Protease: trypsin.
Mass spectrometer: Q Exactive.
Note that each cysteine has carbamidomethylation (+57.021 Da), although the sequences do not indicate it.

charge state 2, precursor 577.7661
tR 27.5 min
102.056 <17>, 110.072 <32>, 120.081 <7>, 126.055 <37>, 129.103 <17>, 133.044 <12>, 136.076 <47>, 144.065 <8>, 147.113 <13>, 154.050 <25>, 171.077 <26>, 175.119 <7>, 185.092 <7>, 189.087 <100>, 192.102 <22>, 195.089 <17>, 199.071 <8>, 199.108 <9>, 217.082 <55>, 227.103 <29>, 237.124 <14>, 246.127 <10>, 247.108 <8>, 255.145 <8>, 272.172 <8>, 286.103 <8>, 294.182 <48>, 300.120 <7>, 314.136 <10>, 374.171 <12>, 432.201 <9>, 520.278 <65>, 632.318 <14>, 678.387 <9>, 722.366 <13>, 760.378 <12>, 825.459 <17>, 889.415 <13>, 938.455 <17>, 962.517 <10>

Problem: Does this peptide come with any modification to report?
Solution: No modifications to list.

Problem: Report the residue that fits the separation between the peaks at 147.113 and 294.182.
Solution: They sit 147.069 apart, and that matches phenylalanine (F) (residue mass 147.068).

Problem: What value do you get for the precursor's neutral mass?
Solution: Mass (neutral) 1153.518 Da, computed as (m/z − 1.00728) × 2.

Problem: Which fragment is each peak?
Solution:
* 147.113 = y(1)
* 294.182 = y(2)
* 520.278 = y(4)
* 938.455 = y(8)
* 217.082 = b(2)
* 129.103 = y(1)-18
* 199.071 = b(2)-18
* 286.103 = b(3)-18
* 189.087 = a(2)
* 199.108 = int TP
* 227.103 = int PE
* 374.171 = int PEF
* 102.056 = imm. E
* 120.081 = imm. F

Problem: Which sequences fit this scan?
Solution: SESETTPEFK
P(correct): 99%

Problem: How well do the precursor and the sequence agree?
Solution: theoretical_mz=577.7642; error=+3.2 ppm.

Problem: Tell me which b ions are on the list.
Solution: b2.